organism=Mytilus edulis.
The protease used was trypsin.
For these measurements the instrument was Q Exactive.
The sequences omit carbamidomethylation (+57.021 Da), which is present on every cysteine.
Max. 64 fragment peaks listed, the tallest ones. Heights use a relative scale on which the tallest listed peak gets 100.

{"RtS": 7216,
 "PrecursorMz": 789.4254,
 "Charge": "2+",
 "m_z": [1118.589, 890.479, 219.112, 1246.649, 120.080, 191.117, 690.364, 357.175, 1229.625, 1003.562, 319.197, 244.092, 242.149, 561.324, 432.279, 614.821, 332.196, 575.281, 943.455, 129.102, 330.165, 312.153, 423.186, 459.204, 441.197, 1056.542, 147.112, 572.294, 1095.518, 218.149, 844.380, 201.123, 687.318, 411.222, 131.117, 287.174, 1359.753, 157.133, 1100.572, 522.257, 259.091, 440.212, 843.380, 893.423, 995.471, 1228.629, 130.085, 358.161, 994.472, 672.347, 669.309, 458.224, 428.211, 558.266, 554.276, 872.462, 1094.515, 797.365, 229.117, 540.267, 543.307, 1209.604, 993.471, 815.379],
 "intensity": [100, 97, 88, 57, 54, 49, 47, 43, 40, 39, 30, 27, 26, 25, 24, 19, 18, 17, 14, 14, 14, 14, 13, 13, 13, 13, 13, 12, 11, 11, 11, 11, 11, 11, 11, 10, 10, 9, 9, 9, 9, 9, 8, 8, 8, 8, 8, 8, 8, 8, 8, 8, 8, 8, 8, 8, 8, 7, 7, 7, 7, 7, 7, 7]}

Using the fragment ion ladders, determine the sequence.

The precursor is at m/z 789.4254, its charge is 2+, and its neutral mass is 1576.836 Da.

Reading the y ions from the C-terminus, with water plus a proton (19.018) as the start:
y1 147.112: +128.094 = K
y2 218.149: +71.037 = A
y3 319.197: +101.048 = T
y4 432.279: +113.082 = L/I
y5 561.324: +129.045 = E
y6 690.364: +129.040 = E
y8 890.479: +200.115 = maybe L/I + S, or T + V; order not shown
y9 1003.562: +113.083 = L/I
y10 1118.589: +115.027 = D
y11 1246.649: +128.060 = Q
Last y ion to whole peptide (MH+): 331.19 = an unread stretch

Beginning at a proton (1.007), read the b ions from the N-terminus:
b2 219.112: +218.105 = maybe A + F; order not shown
b3 332.196: +113.084 = L/I
b5 575.281: +243.085 = maybe D + Q, or E + N, or G + W; order not shown

Sequence with mass gaps: <218.105>LQDL<200.115>EELTAK. Leu and Ile weigh the same, so both are written L.

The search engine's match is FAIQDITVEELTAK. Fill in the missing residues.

Gap 218.105 -> FA (218.106)
Gap 200.115 -> TV (200.116)
Calculated mass 1576.835 Da; observed 1576.836 Da.

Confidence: 0.99
Interpreted peaks: 120.08: immonium F; 129.10: y1-H2O; 130.09: y1-NH3; 147.11: y1; 191.12: a2; 201.12: y2-NH3; 218.15: y2; 219.11: b2; 229.12: internal DI; 242.15: internal IQ; 244.09: internal QD; 259.09: internal EE; 312.15: internal DIT-H2O; 319.20: y3; 330.17: internal DIT; 332.20: b3; 357.18: internal IQD; 358.16: internal VEE; 428.21: internal AIQD; 432.28: y4; 458.22: internal QDIT; 459.20: internal TVEE; 543.31: y5-H2O; 561.32: y5; 575.28: b5; 614.82: y11-H2O 2+; 672.35: y6-H2O; 690.36: y6; 872.46: y8-H2O; 890.48: y8; 1003.56: y9; 1100.57: y10-H2O; 1118.59: y10; 1228.63: y11-H2O; 1229.63: y11-NH3; 1246.65: y11